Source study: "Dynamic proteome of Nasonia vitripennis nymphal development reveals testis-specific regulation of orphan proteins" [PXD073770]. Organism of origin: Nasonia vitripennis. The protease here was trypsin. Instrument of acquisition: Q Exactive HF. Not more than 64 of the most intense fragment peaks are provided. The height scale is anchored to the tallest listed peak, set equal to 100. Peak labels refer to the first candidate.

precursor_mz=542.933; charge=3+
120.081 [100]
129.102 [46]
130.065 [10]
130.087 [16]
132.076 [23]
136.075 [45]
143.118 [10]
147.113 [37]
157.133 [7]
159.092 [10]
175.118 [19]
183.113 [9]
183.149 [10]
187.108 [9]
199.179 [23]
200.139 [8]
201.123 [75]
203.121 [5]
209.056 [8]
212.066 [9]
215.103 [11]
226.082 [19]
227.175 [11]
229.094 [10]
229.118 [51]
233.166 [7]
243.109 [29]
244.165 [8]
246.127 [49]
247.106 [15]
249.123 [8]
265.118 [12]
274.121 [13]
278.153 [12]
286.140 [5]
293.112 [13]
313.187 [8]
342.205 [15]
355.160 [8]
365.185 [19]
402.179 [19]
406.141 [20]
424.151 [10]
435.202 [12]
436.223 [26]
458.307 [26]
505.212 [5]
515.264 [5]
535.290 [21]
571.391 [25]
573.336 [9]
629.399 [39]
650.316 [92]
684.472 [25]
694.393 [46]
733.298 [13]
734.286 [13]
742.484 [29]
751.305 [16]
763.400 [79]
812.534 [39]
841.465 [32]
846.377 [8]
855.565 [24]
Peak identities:
m/z 650.316: y(6)
m/z 763.400: y(7)
m/z 129.102: y(1)-H2O
m/z 136.075: Y immonium
m/z 147.113: y(1)
m/z 436.223: y(4)
m/z 535.290: y(5)
m/z 406.141: b(3)-H2O
m/z 365.185: y(3)
m/z 130.087: y(1)-NH3
m/z 751.305: b(6)
m/z 734.286: b(6)-NH3
m/z 293.112: b(2)
m/z 733.298: b(6)-H2O
m/z 278.153: y(2)
m/z 265.118: a(2)
m/z 424.151: b(3)
m/z 846.377: b(7)-H2O
m/z 286.140: internal DVA
m/z 505.212: b(4)-H2O
Sequence: EYMVNNLIDVASMK, probability 99%
Mods: none
Molecular formula: C70H115N17O23S2
Share of listed intensity explained: 35%
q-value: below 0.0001
From protein: Uncharacterized protein (A0A7M7TCF4)
Measured neutral mass: 1625.777 Da